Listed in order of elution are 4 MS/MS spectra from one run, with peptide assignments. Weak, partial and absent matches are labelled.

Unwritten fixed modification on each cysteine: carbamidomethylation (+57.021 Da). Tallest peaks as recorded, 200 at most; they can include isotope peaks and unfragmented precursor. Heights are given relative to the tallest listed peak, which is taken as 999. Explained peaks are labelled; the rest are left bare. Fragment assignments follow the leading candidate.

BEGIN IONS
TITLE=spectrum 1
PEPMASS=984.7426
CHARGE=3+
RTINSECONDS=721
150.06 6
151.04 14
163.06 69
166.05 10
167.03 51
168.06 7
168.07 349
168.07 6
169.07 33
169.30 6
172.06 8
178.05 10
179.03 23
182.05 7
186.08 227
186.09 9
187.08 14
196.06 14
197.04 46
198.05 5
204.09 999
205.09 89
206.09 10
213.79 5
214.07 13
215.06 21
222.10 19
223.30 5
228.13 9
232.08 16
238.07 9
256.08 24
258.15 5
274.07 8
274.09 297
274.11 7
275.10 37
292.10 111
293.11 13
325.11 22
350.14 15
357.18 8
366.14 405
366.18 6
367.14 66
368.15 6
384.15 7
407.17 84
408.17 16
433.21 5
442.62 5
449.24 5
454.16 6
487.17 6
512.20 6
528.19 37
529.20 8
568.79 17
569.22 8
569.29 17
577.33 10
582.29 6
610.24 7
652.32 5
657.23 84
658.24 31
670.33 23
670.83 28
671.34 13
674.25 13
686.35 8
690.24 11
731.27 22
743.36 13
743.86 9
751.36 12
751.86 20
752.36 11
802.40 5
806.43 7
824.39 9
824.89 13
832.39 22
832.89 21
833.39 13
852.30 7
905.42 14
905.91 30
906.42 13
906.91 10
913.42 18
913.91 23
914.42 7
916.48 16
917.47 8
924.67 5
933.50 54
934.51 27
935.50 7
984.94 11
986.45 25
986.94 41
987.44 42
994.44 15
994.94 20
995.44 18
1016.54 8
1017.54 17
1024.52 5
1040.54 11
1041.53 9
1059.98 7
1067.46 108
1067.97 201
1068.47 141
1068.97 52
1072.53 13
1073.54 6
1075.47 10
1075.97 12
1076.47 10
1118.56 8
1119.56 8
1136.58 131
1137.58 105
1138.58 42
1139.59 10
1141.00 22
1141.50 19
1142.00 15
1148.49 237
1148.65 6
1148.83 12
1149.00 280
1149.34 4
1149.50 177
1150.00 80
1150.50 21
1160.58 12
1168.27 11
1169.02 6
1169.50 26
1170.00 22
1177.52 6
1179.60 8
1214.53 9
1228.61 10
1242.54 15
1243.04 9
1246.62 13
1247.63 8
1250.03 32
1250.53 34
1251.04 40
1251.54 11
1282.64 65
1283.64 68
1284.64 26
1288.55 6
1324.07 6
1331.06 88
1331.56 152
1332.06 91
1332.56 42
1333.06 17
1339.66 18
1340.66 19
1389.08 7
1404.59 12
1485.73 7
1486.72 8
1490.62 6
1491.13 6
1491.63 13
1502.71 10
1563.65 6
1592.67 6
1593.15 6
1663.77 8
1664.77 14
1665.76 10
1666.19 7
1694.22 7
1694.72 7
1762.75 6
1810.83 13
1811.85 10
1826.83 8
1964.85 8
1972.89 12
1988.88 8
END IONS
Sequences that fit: none found

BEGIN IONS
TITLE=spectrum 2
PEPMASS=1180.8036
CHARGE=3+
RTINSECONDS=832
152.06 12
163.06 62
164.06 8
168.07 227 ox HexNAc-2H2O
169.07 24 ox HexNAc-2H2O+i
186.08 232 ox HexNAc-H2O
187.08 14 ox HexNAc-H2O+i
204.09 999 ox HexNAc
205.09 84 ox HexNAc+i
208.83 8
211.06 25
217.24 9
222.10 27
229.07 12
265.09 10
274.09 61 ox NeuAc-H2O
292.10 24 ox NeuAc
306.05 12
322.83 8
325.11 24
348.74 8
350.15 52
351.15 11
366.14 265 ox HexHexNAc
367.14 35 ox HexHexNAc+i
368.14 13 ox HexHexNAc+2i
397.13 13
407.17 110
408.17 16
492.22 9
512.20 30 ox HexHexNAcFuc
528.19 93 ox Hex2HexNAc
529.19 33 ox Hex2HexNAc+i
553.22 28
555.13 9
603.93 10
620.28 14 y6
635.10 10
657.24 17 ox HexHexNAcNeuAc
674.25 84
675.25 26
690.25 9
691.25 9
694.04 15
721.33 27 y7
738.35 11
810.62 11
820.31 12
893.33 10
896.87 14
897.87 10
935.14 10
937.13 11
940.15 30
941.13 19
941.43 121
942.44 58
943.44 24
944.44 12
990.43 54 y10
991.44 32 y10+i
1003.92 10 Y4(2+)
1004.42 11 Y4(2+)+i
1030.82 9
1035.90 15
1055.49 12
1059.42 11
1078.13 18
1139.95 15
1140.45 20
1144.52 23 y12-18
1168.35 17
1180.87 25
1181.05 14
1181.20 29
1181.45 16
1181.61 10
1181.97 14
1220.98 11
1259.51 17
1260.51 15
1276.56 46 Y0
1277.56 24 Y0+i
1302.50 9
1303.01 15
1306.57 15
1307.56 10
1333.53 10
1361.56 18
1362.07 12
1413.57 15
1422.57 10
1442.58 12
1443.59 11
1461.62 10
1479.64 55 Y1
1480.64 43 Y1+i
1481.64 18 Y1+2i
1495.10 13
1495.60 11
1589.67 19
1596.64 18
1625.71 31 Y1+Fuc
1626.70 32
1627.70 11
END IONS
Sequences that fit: {"N[+2262.8143]ATPGDTGAGCQK via the M+1 peak": "90%"}
Mods: an N-glycan of composition HexNAc5Hex5Fuc1NeuAc1 on N1 | Molecular formula: C136H223N23O83S | Monoisotopic mass: 3538.3657 Da | Order not shown by the fragments: N1-T3, P4-D6, G8-K13

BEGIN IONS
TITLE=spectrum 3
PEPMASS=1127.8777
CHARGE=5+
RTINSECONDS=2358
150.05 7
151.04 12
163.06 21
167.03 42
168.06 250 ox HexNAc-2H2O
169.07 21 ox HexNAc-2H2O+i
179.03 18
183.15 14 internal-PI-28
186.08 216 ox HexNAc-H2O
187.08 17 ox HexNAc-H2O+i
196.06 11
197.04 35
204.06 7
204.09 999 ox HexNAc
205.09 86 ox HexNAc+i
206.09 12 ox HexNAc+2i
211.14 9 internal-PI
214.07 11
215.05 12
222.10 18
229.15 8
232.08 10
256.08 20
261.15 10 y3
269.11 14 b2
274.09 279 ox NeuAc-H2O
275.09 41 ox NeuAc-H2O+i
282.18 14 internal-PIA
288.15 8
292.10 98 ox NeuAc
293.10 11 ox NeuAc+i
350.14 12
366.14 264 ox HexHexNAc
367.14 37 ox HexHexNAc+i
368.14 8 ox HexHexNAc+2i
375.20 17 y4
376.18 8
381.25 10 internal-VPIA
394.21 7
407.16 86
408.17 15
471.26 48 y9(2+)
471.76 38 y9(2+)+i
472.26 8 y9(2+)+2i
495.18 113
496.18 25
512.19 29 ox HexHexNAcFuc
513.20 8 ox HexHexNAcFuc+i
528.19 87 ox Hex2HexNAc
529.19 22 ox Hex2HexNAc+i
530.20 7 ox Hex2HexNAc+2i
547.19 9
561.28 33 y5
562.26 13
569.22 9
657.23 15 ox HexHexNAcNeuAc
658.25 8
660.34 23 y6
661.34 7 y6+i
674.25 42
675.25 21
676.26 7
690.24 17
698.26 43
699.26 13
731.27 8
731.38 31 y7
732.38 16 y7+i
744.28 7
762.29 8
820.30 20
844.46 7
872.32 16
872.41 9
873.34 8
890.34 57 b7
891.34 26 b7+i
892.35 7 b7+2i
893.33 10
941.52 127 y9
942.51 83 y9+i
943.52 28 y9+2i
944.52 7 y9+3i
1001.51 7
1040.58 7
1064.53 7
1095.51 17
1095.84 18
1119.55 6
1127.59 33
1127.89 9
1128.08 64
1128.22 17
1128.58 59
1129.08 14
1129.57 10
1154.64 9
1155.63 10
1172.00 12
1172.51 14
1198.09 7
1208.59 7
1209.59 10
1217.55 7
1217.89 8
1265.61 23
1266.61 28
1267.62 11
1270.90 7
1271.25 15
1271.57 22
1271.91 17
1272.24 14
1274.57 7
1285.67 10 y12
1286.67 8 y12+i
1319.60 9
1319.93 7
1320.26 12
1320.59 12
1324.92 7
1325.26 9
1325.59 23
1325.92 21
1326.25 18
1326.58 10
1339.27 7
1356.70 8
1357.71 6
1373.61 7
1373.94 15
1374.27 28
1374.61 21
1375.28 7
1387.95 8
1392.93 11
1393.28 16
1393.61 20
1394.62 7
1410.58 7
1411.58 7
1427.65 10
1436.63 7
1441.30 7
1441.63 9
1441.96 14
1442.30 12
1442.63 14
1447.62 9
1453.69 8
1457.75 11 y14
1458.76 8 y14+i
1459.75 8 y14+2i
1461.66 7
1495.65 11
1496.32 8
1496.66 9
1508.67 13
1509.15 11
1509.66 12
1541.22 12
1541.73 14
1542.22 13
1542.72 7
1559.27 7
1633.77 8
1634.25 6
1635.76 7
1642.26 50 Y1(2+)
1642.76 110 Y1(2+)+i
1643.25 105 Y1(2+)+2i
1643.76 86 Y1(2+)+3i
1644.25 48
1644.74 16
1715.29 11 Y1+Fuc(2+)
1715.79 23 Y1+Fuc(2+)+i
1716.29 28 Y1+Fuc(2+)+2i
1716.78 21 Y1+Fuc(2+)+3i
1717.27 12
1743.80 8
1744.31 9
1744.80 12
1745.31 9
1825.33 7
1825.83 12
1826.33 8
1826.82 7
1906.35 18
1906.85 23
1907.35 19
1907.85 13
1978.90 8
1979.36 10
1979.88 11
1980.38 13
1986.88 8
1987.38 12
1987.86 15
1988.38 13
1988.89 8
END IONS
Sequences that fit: {"MHYDQSQPPYYN[+2553.9097]VTAMNVPIAVWNGGK via the M+1 peak": "90%"}
Mods: an N-glycan of composition HexNAc5Hex5Fuc1NeuAc2 on N12 | Molecular formula: C237H361N43O110S2 | Monoisotopic mass: 5633.3418 Da | Order not shown by the fragments: M1-H2, Y3-Q7, P8-V13, T14-A15, M16-V18, P19-I20, G25-K27

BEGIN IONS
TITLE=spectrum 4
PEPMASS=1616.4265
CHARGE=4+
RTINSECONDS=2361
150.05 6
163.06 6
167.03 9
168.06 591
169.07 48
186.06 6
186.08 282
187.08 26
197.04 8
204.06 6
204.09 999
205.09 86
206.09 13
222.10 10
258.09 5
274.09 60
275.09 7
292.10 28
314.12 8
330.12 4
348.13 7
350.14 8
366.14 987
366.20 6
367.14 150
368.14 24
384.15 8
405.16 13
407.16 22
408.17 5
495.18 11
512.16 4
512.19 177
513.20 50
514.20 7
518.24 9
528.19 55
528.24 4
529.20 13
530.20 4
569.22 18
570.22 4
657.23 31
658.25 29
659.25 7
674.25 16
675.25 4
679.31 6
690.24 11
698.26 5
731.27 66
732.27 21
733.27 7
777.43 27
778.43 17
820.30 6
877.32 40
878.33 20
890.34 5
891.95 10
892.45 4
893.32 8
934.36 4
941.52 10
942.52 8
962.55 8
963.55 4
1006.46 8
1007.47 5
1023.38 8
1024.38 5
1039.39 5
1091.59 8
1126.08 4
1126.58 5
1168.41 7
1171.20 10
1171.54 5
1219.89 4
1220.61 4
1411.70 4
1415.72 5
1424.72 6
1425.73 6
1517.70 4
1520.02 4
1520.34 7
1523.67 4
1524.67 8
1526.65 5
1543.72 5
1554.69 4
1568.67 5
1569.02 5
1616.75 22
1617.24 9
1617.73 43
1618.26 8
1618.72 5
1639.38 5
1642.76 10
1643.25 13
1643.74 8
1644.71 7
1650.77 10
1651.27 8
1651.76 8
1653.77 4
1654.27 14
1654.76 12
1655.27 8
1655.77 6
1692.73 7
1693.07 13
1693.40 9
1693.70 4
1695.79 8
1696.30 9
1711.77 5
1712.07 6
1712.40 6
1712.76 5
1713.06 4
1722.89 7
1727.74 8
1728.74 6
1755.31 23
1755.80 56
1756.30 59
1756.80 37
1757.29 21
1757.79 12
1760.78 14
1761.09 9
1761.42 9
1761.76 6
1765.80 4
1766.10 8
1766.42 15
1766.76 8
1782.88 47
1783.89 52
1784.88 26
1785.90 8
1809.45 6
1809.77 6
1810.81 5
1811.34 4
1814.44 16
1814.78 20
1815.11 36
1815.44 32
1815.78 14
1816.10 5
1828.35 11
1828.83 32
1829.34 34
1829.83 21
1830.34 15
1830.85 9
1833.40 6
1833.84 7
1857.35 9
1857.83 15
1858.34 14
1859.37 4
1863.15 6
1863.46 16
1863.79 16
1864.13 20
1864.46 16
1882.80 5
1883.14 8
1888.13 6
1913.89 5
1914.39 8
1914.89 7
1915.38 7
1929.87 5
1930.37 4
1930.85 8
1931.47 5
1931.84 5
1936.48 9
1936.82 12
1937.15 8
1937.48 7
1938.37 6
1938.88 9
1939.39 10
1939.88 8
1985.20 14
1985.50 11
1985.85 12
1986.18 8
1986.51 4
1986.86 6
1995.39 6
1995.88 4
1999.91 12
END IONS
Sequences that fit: not identified

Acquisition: The protein sample was treated with trypsin for digestion. The experiment used HCD for fragmentation.